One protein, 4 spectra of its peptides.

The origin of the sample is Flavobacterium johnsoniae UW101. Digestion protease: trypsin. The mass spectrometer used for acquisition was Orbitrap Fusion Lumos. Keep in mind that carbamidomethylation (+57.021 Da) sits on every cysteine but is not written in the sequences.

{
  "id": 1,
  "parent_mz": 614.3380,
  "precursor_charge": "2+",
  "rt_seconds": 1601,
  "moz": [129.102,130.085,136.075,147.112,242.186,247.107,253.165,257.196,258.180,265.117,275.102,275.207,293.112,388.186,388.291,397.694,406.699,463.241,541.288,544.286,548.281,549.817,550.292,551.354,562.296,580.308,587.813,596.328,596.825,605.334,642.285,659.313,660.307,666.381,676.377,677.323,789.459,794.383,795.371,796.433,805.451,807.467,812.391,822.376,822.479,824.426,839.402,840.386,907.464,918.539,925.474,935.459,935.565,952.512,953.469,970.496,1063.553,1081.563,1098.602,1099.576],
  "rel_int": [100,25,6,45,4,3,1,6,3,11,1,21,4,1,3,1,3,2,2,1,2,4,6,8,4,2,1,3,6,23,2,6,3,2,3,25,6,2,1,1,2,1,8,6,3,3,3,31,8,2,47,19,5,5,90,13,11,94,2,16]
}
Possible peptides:
- EYLRDYLKK (confidence 99%)
Labelled peaks: y1-H2O = 129.102, y1-NH3 = 130.085, imm. Y = 136.075, y1 = 147.112, internal LK = 242.186, y2-H2O = 257.196, y2-NH3 = 258.180, a2 = 265.117, b2-H2O = 275.102, y2 = 275.207, b2 = 293.112, b3-H2O = 388.186, y3 = 388.291, b8++ = 541.288, b4-H2O = 544.286, internal YLRD = 548.281, y8++ = 549.817, y4 = 551.354, b4 = 562.296, parent-H2O++ = 605.334, b5-H2O = 659.313, y5 = 666.381, b5 = 677.323, y6-NH3 = 805.451, a6 = 812.391, b6-H2O = 822.376, y6 = 822.479, b6 = 840.386, y7-NH3 = 918.539, a7 = 925.474, b7-H2O = 935.459, y7 = 935.565, b7 = 953.469, b8-H2O = 1063.553, b8 = 1081.563

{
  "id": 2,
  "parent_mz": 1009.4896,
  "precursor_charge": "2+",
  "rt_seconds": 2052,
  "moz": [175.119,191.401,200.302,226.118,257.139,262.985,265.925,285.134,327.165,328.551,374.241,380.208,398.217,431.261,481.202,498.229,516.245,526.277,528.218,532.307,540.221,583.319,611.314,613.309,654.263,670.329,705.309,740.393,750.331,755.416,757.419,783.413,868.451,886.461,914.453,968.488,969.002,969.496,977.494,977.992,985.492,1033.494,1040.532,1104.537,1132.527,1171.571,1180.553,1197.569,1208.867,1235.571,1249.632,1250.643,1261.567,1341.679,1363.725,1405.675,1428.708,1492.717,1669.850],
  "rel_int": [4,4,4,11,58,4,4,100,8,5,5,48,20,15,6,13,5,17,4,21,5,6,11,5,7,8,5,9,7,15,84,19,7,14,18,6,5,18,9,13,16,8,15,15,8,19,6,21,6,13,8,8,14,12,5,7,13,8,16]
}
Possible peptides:
- HFLQSGLMAM[+15.9949]EPQTGNIK (confidence 99%)
Labelled peaks: internal PQ = 226.118, a2 = 257.139, b2 = 285.134, internal PQT = 327.165, y3 = 374.241, b3-H2O = 380.208, b3 = 398.217, y4 = 431.261, internal PQTGN = 498.229, b4 = 526.277, y5 = 532.307, internal PQTGNI = 611.314, b5 = 613.309, b6 = 670.329, y7-NH3 = 740.393, a7 = 755.416, y7 = 757.419, b7 = 783.413, y8-H2O = 868.451, y8 = 886.461, b8 = 914.453, y9-CH4SO = 969.496, parent-CH4SO++ = 977.494, parent-CH4SO++ isotope = 977.992, b9 = 985.492, y9 = 1033.494, y10-CH4SO = 1040.532, y10 = 1104.537, b10 = 1132.527, y11-CH4SO = 1171.571, b11-CH4SO = 1197.569, y11 = 1235.571, b11 = 1261.567, y13-CH4SO = 1341.679, y13 = 1405.675, y14-CH4SO = 1428.708, y14 = 1492.717, y16-CH4SO = 1669.850

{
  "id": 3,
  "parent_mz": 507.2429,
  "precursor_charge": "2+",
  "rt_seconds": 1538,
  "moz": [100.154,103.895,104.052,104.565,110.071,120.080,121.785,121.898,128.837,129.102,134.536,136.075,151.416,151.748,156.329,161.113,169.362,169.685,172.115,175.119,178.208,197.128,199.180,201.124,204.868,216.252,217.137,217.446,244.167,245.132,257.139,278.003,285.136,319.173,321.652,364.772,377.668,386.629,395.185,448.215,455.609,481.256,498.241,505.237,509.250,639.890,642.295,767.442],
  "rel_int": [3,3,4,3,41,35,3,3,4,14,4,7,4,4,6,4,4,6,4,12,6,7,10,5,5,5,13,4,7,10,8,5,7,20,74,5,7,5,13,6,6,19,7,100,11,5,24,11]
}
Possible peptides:
- [-17.0265]-QLFHGEGSR (confidence 99%)
Labelled peaks: imm. H = 110.071, imm. F = 120.080, y1 = 175.119, a2 = 197.128, internal FH-CO = 257.139, internal FH = 285.136, y3 = 319.173, y6++ = 321.652, y7++ = 395.185, y4 = 448.215, a4 = 481.256, parent-H2O++ = 498.241, y5 = 505.237, b4 = 509.250, y6 = 642.295

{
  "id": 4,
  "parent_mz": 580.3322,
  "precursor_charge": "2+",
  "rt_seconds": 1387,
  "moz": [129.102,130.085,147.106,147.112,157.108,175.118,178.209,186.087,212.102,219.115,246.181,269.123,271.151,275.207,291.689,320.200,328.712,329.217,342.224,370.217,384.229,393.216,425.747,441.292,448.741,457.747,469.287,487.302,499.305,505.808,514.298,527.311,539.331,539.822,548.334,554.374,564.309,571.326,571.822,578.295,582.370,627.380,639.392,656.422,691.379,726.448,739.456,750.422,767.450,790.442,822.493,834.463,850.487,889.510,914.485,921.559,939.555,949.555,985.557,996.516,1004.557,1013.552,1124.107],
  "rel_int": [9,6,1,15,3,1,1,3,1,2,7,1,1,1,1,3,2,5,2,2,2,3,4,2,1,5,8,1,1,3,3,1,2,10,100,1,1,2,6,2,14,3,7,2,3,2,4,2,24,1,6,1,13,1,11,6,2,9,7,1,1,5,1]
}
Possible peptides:
- RNVVLGQM[+15.9949]VK (confidence 99%)
Labelled peaks: y1-H2O = 129.102, y1-NH3 = 130.085, y1 = 147.112, y2 = 246.181, b2 = 271.151, b5++ = 291.689, b6++ = 320.200, y3-CH4SO = 329.217, a3 = 342.224, b3 = 370.217, b7++ = 384.229, y3 = 393.216, a4 = 441.292, b8-H2O++ = 448.741, b8++ = 457.747, b4 = 469.287, y5-CH4SO = 514.298, parent-CH4SO++ = 548.334, a5 = 554.374, parent-H2O++ = 571.326, parent-NH3++ = 571.822, y5 = 578.295, b5 = 582.370, y6-CH4SO = 627.380, b6 = 639.392, y6 = 691.379, y7-CH4SO = 726.448, a7 = 739.456, b7-NH3 = 750.422, b7 = 767.450, y7 = 790.442, b8-CH4SO = 850.487, y8 = 889.510, b8 = 914.485, y9-CH4SO = 939.555, b9-CH4SO = 949.555, a9 = 985.557, b9 = 1013.552

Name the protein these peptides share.
Candidate bifunctional family GT51 beta-glycosyltransferase/PBP transpeptidase (Candidate murein polymerase) Glycosyltransferase family 51 (Fjoh_0889, A5FLJ8).

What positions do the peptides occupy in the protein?
QLFHGEGSR (139-147), RNVVLGQMVK (238-247), EYLRDYLKK (283-291), HFLQSGLMAMEPQTGNIK (421-438).

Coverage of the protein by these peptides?
46 of 768 amino acid residues (6%).